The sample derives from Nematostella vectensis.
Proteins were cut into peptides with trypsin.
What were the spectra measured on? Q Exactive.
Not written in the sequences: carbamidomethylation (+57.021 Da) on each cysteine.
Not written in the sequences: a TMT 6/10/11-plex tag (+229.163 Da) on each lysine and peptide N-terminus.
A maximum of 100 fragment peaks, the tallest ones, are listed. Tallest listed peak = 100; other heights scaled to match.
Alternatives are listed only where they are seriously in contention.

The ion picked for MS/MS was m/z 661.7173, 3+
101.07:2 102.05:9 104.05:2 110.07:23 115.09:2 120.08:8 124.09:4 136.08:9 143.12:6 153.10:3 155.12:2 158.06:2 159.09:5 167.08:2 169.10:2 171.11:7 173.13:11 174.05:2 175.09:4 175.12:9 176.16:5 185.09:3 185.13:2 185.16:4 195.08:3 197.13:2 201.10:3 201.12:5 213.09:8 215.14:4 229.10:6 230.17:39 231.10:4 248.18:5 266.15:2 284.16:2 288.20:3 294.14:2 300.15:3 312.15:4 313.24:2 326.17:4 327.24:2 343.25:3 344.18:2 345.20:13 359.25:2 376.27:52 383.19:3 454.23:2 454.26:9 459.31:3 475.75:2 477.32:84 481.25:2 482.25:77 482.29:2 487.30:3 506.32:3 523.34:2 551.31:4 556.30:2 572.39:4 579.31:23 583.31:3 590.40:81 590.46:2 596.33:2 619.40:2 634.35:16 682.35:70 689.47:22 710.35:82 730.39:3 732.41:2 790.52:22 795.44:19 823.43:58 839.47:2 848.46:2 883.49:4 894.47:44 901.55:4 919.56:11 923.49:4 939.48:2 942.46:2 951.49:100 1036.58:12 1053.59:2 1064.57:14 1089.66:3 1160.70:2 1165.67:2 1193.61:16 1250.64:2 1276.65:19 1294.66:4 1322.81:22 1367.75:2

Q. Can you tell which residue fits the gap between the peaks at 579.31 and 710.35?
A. The interval measures 131.04 and matches methionine (M), residue mass 131.04.

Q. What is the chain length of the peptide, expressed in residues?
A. Length: 14 residues.

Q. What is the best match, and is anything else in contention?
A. DHPMLAGLETVLTK
Confidence in the match: 99%

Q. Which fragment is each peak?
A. immonium E 102.05; immonium M 104.05; immonium H 110.07; GL-CO internal 143.12; GL internal 171.11; TV-CO internal 173.13; LA internal 185.13; LT-H2O internal 197.13; PM-CO internal 201.10; TV internal 201.12; ET-H2O internal 213.09; LT internal 215.14; PM internal 229.10; whole tag 230.17; ET internal 231.10; GLE internal 300.15; LET-H2O internal 326.17; LET internal 344.18; b1 345.20; y1-NH3 359.25; y1 376.27; a2 454.26; y2-H2O 459.31; y2 477.32; b2 482.25; a3 551.31; y3-H2O 572.39; b3 579.31; y3 590.40; a4 682.35; y4 689.47; b4 710.35; y5 790.52; a5 795.44; b5 823.43; b6 894.47; y6-H2O 901.55; y6 919.56; a7 923.49; b7 951.49; a8 1036.58; b8 1064.57; y8 1089.66; y9 1160.70; b9 1193.61; b10-H2O 1276.65; b10 1294.66

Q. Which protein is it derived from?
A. Nicalin (NEMVEDRAFT_v1g191831, A7SNU3), residues 470 to 483.

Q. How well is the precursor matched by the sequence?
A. A theoretical m/z of 661.7165 puts the error at +1.2 ppm.

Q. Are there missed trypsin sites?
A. No, none.